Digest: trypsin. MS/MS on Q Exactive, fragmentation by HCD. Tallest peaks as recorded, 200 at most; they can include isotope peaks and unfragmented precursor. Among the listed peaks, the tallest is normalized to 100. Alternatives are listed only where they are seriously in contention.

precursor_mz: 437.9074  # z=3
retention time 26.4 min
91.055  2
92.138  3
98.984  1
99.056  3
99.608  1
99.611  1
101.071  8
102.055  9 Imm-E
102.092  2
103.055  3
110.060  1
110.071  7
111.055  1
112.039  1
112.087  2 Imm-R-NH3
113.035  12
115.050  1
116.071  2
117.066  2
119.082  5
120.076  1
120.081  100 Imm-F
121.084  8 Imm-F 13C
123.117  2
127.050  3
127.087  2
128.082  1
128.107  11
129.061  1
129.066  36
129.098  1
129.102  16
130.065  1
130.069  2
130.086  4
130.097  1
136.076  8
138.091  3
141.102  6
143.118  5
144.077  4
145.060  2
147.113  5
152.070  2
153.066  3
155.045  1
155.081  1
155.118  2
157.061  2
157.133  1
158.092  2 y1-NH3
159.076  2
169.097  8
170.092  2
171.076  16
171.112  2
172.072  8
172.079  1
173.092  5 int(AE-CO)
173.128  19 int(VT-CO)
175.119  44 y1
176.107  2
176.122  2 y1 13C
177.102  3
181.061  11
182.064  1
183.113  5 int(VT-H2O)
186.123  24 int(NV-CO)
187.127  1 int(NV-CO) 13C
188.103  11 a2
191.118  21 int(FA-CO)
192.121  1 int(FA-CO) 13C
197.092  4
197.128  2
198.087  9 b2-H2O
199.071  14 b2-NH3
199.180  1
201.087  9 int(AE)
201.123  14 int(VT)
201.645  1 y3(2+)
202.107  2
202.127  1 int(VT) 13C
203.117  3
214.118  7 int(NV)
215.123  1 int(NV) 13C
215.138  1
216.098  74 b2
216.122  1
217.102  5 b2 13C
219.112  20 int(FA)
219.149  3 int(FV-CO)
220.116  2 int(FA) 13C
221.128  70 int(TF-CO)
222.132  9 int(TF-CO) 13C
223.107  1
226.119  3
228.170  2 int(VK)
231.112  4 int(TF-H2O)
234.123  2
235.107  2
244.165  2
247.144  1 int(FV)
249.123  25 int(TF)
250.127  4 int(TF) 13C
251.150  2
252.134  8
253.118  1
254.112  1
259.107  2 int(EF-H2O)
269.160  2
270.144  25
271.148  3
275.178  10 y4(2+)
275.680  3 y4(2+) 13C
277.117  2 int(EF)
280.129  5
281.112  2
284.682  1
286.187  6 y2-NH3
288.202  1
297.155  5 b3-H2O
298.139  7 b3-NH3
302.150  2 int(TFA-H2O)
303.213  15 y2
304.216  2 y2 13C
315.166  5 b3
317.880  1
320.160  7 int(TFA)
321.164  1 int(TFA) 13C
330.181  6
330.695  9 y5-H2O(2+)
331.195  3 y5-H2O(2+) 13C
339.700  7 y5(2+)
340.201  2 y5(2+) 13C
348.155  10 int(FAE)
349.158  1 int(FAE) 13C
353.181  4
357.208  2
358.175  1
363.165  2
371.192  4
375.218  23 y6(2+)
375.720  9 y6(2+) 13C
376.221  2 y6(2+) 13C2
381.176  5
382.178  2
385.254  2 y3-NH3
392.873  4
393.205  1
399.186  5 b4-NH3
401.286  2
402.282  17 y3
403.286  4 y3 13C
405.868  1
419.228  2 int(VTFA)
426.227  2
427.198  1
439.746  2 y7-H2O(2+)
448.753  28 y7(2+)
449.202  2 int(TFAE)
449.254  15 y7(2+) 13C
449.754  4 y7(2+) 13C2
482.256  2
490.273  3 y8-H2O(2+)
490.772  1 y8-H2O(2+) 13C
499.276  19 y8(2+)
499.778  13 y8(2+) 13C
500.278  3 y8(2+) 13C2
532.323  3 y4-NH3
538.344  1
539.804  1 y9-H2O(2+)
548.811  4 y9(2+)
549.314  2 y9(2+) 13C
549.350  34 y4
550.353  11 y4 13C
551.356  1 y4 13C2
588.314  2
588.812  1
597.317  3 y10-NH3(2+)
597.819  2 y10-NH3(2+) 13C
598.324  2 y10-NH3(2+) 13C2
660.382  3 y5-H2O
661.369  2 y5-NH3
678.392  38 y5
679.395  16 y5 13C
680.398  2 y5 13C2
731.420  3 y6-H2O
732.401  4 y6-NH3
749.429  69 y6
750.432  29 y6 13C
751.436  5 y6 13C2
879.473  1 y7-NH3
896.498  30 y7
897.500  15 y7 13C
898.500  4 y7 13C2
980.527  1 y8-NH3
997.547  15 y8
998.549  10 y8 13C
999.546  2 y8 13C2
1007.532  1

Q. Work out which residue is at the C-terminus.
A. That is arginine (R).

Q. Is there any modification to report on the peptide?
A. The answer is no.

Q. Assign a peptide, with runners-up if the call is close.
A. TNVTFAEFVKR
Chance of being right: 0.99

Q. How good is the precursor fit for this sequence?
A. +1.6 ppm, based on a calculated m/z of 437.9067.

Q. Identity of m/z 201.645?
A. Ion: y3(2+). m/z: 201.645. Corresponds to the last 3 residues (VKR), charge 2+.

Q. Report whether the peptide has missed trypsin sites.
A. 1 missed, following K10.